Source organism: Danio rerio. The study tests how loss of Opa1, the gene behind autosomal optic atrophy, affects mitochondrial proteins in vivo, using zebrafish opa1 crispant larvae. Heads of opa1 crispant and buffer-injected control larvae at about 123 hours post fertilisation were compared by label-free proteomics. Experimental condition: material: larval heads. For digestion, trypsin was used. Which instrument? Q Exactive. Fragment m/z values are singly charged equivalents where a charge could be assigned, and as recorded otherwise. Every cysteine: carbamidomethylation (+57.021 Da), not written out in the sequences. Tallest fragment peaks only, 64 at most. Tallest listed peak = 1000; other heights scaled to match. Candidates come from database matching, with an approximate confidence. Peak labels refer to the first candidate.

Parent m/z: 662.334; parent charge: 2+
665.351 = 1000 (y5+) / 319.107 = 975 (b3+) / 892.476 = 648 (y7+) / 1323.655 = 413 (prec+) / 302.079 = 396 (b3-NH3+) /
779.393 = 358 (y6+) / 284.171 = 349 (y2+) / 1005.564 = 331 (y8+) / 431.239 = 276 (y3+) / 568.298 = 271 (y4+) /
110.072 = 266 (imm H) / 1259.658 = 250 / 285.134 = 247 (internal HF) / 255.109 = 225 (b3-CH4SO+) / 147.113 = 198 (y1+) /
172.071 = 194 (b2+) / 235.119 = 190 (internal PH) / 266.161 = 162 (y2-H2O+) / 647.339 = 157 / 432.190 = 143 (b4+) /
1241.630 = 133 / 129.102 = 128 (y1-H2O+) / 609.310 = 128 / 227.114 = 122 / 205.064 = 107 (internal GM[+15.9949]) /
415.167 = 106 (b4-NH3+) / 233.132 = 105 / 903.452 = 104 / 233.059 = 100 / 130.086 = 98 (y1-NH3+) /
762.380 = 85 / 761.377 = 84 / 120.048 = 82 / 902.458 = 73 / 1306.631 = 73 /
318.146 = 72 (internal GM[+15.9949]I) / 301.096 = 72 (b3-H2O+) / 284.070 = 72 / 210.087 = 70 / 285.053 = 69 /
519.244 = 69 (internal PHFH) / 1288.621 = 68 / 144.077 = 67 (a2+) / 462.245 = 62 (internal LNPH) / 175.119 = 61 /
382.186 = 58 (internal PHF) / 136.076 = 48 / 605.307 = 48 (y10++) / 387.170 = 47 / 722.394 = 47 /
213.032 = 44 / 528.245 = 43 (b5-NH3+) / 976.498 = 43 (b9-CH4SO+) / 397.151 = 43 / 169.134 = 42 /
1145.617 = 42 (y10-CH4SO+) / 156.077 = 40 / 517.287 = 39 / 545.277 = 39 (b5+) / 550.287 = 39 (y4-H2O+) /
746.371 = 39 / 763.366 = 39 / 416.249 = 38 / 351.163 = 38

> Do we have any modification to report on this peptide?
Yes, it carries oxidation on M3.

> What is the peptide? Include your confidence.
NGM[+15.9949]ILNPHFHK (99%)

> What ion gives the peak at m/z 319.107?
The peak at m/z 319.107 belongs to b3+, i.e. the first 3 residues (NGM), charge 1+.

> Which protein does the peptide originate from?
Large ribosomal subunit protein eL13 (rpl13, Q90Z10), residues 6 to 16.

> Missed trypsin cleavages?
No.

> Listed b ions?
b2, b3, b4 and b5.